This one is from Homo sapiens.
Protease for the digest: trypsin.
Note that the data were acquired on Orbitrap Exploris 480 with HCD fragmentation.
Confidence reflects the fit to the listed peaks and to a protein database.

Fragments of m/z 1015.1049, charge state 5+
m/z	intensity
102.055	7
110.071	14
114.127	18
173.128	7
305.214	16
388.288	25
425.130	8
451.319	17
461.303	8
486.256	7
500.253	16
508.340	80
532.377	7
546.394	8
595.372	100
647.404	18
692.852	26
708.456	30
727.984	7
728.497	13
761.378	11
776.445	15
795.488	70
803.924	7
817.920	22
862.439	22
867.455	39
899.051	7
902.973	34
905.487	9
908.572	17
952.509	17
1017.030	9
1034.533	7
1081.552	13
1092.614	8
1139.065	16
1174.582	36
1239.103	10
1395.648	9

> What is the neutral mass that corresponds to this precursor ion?
Result 5070.488 Da; calc: (m/z − 1.00728) × 5.

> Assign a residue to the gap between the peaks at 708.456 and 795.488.
Subtraction gives 87.032, which matches the residue mass of serine (S) (87.032).

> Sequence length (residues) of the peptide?
38 residues.

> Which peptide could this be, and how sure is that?
(tmtpro)-C(cam)GSGPVHISGQHLVAVEEDAES(ph)EDEEEEDVK(tmtpro)LLSISGK(tmtpro) (confidence 99%)

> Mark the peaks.
* 102.055 = immonium E
* 110.071 = immonium H
* 305.214 = tag ion
* 451.319 = y1
* 500.253 = b7(2+)
* 508.340 = y2
* 532.377 = int VK(tmtpro)
* 546.394 = int K(tmtpro)L
* 595.372 = y3
* 647.404 = int DVK(tmtpro)
* 692.852 = b11(2+)
* 708.456 = y4
* 761.378 = b12(2+)
* 776.445 = int EDVK(tmtpro)
* 795.488 = y5
* 817.920 = b13(2+)
* 862.439 = b6
* 867.455 = b14(2+)
* 899.051 = y11(2+)
* 902.973 = b15(2+)
* 908.572 = y6
* 952.509 = b16(2+)
* 1017.030 = b17(2+)
* 1081.552 = b18(2+)
* 1092.614 = y14(2+)
* 1139.065 = b19(2+)
* 1174.582 = b20(2+)
* 1239.103 = b21(2+)
* 1395.648 = b24-98(2+)

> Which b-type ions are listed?
b6, b7, b11, b12, b13, b14, b15, b16, b17, b18, b19, b20 and b21.

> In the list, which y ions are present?
y1, y2, y3, y4, y5, y6, y11 and y14.

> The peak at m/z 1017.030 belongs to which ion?
The peak at m/z 1017.030 is the ion b17(2+), which here means the first 17 residues (CGSGPVHISGQHLVAVE), charge 2+.